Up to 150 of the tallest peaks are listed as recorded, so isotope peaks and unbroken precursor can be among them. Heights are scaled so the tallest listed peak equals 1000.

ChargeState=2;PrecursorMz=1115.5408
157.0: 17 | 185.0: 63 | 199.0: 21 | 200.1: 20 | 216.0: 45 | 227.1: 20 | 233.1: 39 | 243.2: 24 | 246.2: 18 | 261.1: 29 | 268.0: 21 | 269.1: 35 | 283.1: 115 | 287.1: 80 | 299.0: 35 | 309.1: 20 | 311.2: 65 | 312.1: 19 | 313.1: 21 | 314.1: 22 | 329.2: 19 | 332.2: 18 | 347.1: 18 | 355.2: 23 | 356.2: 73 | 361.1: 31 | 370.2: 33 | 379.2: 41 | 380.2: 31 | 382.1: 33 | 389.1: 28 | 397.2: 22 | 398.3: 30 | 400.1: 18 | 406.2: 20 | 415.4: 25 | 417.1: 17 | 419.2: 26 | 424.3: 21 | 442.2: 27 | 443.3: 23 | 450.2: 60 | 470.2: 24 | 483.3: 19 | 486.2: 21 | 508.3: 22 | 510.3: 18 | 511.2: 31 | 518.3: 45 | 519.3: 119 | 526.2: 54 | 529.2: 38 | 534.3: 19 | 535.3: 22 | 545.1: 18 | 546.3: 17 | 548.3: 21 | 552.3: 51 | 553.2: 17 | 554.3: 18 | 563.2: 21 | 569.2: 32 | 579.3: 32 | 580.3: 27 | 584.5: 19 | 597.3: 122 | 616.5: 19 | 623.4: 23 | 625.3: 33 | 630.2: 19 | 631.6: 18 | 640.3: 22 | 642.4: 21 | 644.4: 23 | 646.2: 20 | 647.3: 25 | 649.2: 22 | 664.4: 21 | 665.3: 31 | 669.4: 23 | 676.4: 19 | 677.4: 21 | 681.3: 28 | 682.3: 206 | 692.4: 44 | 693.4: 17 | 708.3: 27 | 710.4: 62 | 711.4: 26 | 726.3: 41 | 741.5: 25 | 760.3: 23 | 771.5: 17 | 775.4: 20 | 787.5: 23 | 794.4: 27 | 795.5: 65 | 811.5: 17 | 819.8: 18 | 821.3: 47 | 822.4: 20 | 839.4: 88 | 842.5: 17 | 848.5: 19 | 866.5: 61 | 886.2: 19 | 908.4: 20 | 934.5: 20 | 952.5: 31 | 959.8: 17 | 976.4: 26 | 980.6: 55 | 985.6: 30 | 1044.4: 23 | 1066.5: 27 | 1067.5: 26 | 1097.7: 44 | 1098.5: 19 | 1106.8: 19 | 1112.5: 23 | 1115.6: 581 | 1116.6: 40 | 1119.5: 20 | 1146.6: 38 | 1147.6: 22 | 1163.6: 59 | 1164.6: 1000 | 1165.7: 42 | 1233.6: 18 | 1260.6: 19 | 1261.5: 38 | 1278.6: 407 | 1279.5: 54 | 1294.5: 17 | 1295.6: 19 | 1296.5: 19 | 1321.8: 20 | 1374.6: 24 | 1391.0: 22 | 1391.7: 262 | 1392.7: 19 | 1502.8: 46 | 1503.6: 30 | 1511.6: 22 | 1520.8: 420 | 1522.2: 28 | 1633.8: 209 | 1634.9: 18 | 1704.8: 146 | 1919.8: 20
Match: FYSQAIELNPSNAIYYGNR(+10.01), 99%
Modifications: a heavy SILAC label on R19
Elemental formula: C95[13C]6H146N22[15N]4O31
Monoisotopic mass: 2229.0730 Da
Backbone bonds with an ion: 16 of 18
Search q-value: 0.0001
Source protein: Serine/threonine-protein phosphatase 5 (PPP5C, P53041)
Residues: 50-68
Organism: Homo sapiens
Neutral mass: 2229.067 Da
Order not shown by the fragments: F1-Y2, G17-N18
Peak assignments: 185.0 is y(1) | 356.2 is y(3) | 519.3 is y(4) | 682.3 is y(5) | 795.5 is y(6) | 866.5 is y(7) | 980.6 is y(8) | 1164.6 is y(10) | 1278.6 is y(11) | 1391.7 is y(12) | 1520.8 is y(13) | 1633.8 is y(14) | 1704.8 is y(15) | 311.2 is b(2) | 398.3 is b(3) | 526.2 is b(4) | 597.3 is b(5) | 710.4 is b(6) | 839.4 is b(7) | 952.5 is b(8) | 1066.5 is b(9) | 1163.6 is b(10) | 664.4 is y(5)-H2O | 665.3 is y(5)-NH3 | 1261.5 is y(11)-NH3 | 1374.6 is y(12)-NH3 | 1502.8 is y(13)-H2O | 508.3 is b(4)-H2O | 579.3 is b(5)-H2O | 692.4 is b(6)-H2O | 821.3 is b(7)-H2O | 283.1 is a(2) | 370.2 is a(3) | 569.2 is a(5) | 711.4 is b(6) M+1 | 1165.7 is y(10) M+1 | 1279.5 is y(11) M+1 | 1392.7 is y(12) M+1 | 1634.9 is y(14) M+1

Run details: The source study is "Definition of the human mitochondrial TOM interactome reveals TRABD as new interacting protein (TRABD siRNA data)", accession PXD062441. This sample is of Homo sapiens origin. Protease for the digest: trypsin. Instrument: Orbitrap Ascend, HCD. Fragment tolerance: 0.5 m/z.